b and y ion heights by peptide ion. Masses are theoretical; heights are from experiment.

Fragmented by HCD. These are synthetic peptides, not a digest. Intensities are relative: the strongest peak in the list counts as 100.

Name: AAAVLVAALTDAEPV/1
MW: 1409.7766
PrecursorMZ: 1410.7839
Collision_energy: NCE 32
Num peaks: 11
143.081 3 b2
214.119 20 b3
215.139 13 y2
313.187 57 b4
426.271 100 b5
525.340 68 b6
530.246 5 y5
596.377 86 b7
667.414 75 b8
780.498 19 b9
996.572 4 b11

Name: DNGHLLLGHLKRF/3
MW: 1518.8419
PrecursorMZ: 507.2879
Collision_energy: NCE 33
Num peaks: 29
166.086 35 y1
230.077 32 b2
282.187 6 y4++
287.099 7 b3
322.187 11 y2
350.716 66 y5++
379.227 47 y6++
424.158 28 b4
435.769 48 y7++
450.282 62 y3
479.249 15 b9++
492.311 76 y8++
537.242 25 b5
548.853 100 y9++
563.366 94 y4
599.838 2 b11++
617.383 35 y10++
645.893 45 y11++
650.326 19 b6
677.889 1 b12++
700.425 17 y5
702.915 4 y12++
757.447 42 y6
763.410 5 b7
820.431 13 b8
870.531 20 y7
957.490 2 b9
983.615 13 y8
1096.699 6 y9

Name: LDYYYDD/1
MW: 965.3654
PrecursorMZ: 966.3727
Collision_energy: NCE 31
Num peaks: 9
229.118 20 b2
249.072 9 y2
392.182 100 b3
412.135 20 y3
555.245 30 b4
575.198 11 y4
718.308 11 b5
738.262 7 y5
833.335 12 b6

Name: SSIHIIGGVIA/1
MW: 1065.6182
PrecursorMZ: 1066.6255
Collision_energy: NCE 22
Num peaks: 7
425.214 7 b4
538.298 43 b5
651.382 38 b6
708.404 10 b7
765.425 11 b8
864.494 100 b9
977.578 73 b10

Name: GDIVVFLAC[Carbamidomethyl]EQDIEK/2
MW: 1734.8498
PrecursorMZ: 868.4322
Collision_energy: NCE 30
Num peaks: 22
147.113 9 y1
173.056 1 b2
276.155 12 y2
286.140 81 b3
385.208 79 b4
389.239 10 y3
484.277 26 b5
496.721 1 y8++
504.266 18 y4
553.263 1 y9++
626.798 3 y10++
631.345 19 b6
632.325 16 y5
744.429 9 b7
761.368 14 y6
815.466 5 b8
921.398 49 y7
992.435 100 y8
1105.519 56 y9
1252.588 94 y10
1351.656 43 y11
1450.725 7 y12

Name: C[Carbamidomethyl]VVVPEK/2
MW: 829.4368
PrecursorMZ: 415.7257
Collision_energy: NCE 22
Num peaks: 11
147.113 8 y1
260.106 42 b2
276.155 2 y2
286.176 1 y5++
359.175 19 b3
373.208 71 y3
458.243 8 b4
472.277 24 y4
571.345 100 y5
670.413 7 y6
684.339 1 b6

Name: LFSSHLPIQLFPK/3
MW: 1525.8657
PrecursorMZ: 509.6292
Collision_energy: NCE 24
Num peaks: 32
147.113 1 y1
244.166 15 y2
252.663 1 y4++
261.160 17 b2
286.645 2 b5++
316.692 1 y5++
343.187 4 b6++
348.192 1 b3
391.234 4 y3
391.713 3 b7++
421.760 19 y7++
448.255 1 b8++
478.302 2 y8++
504.318 5 y4
512.285 3 b9++
546.832 10 y9++
568.827 1 b10++
572.283 12 b5
590.348 4 y10++
632.377 10 y5
633.864 100 y11++
642.361 1 b11++
685.367 7 b6
707.398 60 y12++
745.461 2 y6
782.420 1 b7
842.513 31 y7
895.504 2 b8
955.598 4 y8
1023.562 4 b9
1092.656 1 y9
1136.646 1 b10

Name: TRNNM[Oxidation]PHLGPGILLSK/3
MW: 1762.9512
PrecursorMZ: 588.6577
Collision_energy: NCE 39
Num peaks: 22
147.113 56 y1
234.145 57 y2
243.625 3 b4++
317.142 12 b5++
347.229 17 y3
434.198 41 b7++
460.313 11 y4
486.242 27 b4
490.740 16 b8++
519.251 41 b9++
567.777 4 b10++
596.288 100 b11++
630.419 2 y6
633.277 37 b5
652.830 58 b12++
709.372 14 b13++
727.471 9 y7
784.493 17 y8
867.389 16 b7
897.577 5 y9
980.473 10 b8
1037.495 7 b9

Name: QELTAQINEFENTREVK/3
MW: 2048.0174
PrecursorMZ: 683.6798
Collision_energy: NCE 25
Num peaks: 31
147.113 6 y1
246.181 12 y2
258.108 23 b2
371.193 9 b3
373.711 2 y6++
375.224 1 y3
438.233 1 y7++
472.240 2 b4
511.767 7 y8++
531.325 1 y4
543.277 2 b5
576.288 3 y9++
632.373 1 y5
633.310 28 y10++
671.336 1 b6
689.852 48 y11++
746.416 2 y6
753.881 68 y12++
784.420 1 b7
789.400 100 y13++
839.923 86 y14++
875.458 4 y7
896.465 65 y15++
902.429 1 b15++
951.963 2 b16++
960.987 7 y16++
1022.527 4 y8
1027.505 1 b9
1151.569 2 y9
1265.612 4 y10
1378.696 1 y11

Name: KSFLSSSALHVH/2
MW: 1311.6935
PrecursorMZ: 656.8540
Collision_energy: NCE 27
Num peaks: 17
156.077 100 y1
216.134 8 b2
255.145 30 y2
392.204 13 y3
476.287 14 b4
529.785 38 b10++
563.319 7 b5
579.319 20 b11++
663.357 7 y6
750.389 17 y7
837.421 42 y8
921.504 22 b9
950.505 20 y9
1058.563 33 b10
1097.574 22 y10
1157.631 80 b11
1184.606 29 y11

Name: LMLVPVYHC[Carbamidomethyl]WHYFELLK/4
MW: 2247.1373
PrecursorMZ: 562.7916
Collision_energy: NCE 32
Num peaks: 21
147.113 26 y1
245.132 73 b2
260.197 18 y2
358.216 6 b3
373.281 7 y3
502.324 7 y4
532.587 2 y11+++
568.300 3 y8++
597.961 100 y13+++
630.984 3 y14+++
648.316 3 y9++
649.392 12 y5
716.845 21 y10++
798.377 42 y11++
812.455 11 y6
847.911 16 y12++
896.437 79 y13++
945.972 6 y14++
949.514 7 y7
1295.624 7 y9
1432.683 2 y10

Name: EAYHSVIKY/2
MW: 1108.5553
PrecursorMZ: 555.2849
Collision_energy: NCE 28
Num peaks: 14
182.081 100 y1
201.087 7 b2
310.176 68 y2
373.713 9 y6++
423.260 6 y3
455.245 8 y7++
464.748 8 b8++
490.764 4 y8++
501.209 6 b4
588.241 8 b5
609.361 11 y5
687.310 20 b6
746.420 14 y6
909.483 10 y7